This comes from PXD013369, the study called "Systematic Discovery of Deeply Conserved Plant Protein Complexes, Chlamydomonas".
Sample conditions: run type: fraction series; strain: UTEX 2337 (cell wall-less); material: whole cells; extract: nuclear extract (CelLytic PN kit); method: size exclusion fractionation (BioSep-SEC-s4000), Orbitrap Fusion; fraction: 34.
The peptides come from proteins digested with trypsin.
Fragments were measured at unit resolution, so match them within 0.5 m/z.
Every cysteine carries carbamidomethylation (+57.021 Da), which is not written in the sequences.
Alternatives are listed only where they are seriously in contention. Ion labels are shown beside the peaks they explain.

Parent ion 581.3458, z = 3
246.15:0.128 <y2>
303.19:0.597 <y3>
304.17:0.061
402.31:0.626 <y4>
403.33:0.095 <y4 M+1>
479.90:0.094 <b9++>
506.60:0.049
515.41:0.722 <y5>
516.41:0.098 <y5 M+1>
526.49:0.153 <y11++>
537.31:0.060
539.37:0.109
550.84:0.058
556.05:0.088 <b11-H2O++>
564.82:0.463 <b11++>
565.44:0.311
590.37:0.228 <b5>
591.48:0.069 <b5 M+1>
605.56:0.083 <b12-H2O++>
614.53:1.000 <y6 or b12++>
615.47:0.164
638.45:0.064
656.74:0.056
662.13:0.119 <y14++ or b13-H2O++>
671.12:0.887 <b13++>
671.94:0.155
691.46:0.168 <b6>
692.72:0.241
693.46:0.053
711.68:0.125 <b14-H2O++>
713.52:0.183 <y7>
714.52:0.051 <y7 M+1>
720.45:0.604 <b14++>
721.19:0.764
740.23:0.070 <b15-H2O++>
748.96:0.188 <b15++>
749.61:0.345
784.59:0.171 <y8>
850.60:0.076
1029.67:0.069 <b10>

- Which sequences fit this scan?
  1. KQYGLTPGLAVVLVGAR, probability 99%

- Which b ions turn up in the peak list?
  b5, b6, b9, b10, b11, b13, b14 and b15.